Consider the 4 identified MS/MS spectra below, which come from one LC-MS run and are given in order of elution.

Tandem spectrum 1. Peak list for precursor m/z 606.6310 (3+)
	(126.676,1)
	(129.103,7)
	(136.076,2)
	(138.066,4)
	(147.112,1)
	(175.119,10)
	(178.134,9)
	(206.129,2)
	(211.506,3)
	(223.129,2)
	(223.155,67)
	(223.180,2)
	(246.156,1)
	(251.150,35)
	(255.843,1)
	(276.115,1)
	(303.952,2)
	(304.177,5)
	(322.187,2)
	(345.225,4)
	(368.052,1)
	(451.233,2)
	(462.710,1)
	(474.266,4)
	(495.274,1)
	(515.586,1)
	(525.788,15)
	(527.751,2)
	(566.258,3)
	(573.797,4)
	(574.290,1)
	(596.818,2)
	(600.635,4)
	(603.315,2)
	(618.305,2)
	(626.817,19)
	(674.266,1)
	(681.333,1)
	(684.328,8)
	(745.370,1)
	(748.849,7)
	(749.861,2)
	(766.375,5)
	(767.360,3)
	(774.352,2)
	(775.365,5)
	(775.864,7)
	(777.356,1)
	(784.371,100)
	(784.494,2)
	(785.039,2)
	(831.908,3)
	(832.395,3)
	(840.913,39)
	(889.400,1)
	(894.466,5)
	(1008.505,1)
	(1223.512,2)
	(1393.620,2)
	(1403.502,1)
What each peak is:
ion	m/z
y1 +R	175.12
y2 +A	246.16
y3 +V	345.23
y4 +E	474.27
y5 +E	603.32
y6 +Y	766.38
y7 +K	894.47
y8^2 +R	525.79
y10^2 +SD	626.82
y11^2 +D	684.33
y12^2 +E	748.85
y13^2 +A	784.37
y14^2 +I	840.91
b2 +HI	251.15
b3 +A	322.19
b4 +E	451.23
b5 +D	566.26
b8^2 +SDR	462.71
y9-H2O^2	574.29
y10-NH3^2	618.31
y13-H2O^2	775.37
y13-NH3^2	775.86
y14-H2O^2	831.91
y14-NH3^2	832.40
b3-H2O	304.18
a2	223.16
precursor-H2O^3	600.64
immonium Y	136.08
Interpretation: HIAEDSDRKYEEVAR
Reliability: confident
Elemental formula: C76H120N24O28
Error: +0.4 ppm
Backbone bonds with an ion: 13 of 14
Source protein: Tropomyosin beta chain (Tpm2, P58774)
Organism: Mus musculus
Order taken from the database: S6-D7

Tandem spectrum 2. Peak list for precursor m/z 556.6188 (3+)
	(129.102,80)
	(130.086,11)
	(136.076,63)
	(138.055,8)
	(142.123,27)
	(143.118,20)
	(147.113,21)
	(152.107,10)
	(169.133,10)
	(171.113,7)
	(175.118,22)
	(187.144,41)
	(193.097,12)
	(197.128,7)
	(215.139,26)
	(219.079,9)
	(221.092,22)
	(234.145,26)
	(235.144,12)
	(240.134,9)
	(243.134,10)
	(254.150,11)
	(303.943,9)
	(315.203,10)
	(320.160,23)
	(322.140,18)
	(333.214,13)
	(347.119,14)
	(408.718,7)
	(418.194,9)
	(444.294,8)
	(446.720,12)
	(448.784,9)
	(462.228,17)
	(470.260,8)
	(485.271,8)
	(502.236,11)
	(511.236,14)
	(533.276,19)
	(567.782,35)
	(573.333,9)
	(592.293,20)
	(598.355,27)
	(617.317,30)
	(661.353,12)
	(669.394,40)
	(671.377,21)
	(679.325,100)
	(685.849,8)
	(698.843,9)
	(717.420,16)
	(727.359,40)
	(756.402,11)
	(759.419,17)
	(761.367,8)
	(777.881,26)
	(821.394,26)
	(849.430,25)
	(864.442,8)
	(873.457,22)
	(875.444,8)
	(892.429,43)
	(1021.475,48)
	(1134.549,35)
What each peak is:
ion	m/z
y1 +R	175.12
y4 +GTE	462.23
y5 +A	533.28
y6 +K	661.35
y7 +C[Carbamidomethyl]	821.39
y8 +A	892.43
y8^2	446.72
y9 +E	1021.48
y9^2	511.24
y10 +L	1134.55
y10^2	567.78
y11^2 +V	617.32
y12^2 +Y	698.84
y13^2 +G	727.36
y14^2 +T	777.88
b2 +LT	215.14
y9-H2O^2	502.24
b2-H2O	197.13
b3-H2O	254.15
a2	187.14
int GY-CO	193.10
int GY	221.09
int LE	243.13
int GYV	320.16
int TGY	322.14
immonium Y	136.08
Interpretation: LTGYVLEAC[Carbamidomethyl]KAGTER
Reliability: confident
Elemental formula: C71H118N20O24S
Error: -0.2 ppm
Backbone bonds with an ion: 12 of 14
Source protein: Titin (Ttn, A2ASS6)
Organism: Mus musculus
Order taken from the database: G12-E14

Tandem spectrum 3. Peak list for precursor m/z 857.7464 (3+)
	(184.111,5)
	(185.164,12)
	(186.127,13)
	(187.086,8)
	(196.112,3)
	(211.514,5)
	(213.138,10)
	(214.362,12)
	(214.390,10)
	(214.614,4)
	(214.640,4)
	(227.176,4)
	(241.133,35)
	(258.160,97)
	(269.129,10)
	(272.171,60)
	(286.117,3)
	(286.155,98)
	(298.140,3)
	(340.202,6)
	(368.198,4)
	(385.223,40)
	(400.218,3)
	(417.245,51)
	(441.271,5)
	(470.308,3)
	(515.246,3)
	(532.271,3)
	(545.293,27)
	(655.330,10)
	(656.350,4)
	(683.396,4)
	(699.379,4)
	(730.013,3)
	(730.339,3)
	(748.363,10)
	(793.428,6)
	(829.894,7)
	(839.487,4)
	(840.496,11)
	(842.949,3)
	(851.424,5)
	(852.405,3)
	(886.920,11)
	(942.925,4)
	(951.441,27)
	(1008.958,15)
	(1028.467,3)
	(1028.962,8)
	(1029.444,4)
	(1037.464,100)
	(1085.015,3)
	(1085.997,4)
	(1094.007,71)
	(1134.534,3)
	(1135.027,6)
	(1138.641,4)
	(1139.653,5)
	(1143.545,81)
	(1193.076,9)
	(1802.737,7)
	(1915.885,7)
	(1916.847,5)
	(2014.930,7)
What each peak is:
ion	m/z
y2 +PR	272.17
y7	793.43
y12^2	655.33
y14^2 +GE	748.36
y15^2 +Y	829.89
y16^2 +N	886.92
y17^2 +E	951.44
y18^2 +D	1008.96
y19^2 +G	1037.46
y20^2 +I	1094.01
y21^2 +V	1143.55
y22^2 +V	1193.08
b2 +WV	286.16
b3 +V	385.22
b20^2	1086.00
y17-NH3^2	942.93
y19-H2O^2	1028.47
y19-NH3^2	1028.96
y20-H2O^2	1085.02
y21-H2O^2	1134.53
y21-NH3^2	1135.03
a2	258.16
Interpretation: WVVIGDENYGEGSSREHAALEPR
Reliability: confident
Elemental formula: C111H167N33O38
Error: +0.9 ppm
Backbone bonds with an ion: 13 of 22
Source protein: Aconitate hydratase, mitochondrial (Aco2, Q99KI0)
Organism: Mus musculus
Order taken from the database: G10-E11, G12-E16, H17-L20, P22-R23

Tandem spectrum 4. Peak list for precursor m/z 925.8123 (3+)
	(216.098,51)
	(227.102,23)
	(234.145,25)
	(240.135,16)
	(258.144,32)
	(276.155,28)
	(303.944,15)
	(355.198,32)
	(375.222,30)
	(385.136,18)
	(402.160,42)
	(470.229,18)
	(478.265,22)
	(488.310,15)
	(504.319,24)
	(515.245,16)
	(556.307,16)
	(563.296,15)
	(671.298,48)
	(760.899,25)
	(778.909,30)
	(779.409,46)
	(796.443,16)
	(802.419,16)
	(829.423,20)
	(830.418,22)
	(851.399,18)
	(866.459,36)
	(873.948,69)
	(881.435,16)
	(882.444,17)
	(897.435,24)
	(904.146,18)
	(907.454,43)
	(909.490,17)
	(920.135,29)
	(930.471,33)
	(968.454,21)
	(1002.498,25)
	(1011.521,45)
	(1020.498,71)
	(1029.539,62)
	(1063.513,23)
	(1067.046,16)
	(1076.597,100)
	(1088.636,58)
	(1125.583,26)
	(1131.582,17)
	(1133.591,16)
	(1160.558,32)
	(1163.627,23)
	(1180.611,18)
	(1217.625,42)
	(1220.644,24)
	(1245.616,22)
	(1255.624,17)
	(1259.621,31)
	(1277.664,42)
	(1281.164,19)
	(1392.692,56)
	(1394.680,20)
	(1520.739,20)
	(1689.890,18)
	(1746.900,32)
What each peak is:
ion	m/z
y2 +EK	276.16
y3 +V	375.22
y4 +I	488.31
y7 +TNY	866.46
y9 +PI	1076.60
y10 +S	1163.63
y11 +G	1220.64
y12 +G	1277.66
y13 +D	1392.69
y14^2 +K	760.90
y16 +PE	1746.90
y16^2	873.95
y19^2 +WTV	1067.05
b2 +NT	216.10
b4 +AD	402.16
b5 +L	515.25
b7 +KW	829.42
b8 +T	930.47
b9 +V	1029.54
b11 +PE	1255.62
y2-H2O	258.14
b4-NH3	385.14
b9-H2O	1011.52
precursor-NH3^3	920.14
int PE	227.10
int PEK	355.20
Interpretation: NTADLKWTVPEKDGGSPITNYIVEK
Reliability: confident
Elemental formula: C124H195N31O41
Error: +0.9 ppm
Backbone bonds with an ion: 17 of 24
Source protein: Titin (Ttn, A2ASS6)
Organism: Mus musculus
Order taken from the database: N1-T2, A3-D4, P10-E11, P17-I18, T19-Y21, E24-K25

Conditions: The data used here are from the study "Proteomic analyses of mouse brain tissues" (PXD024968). Sample organism: Mus musculus. Protease: trypsin. The measurements used Q Exactive HF as the mass spectrometer and HCD for fragmentation.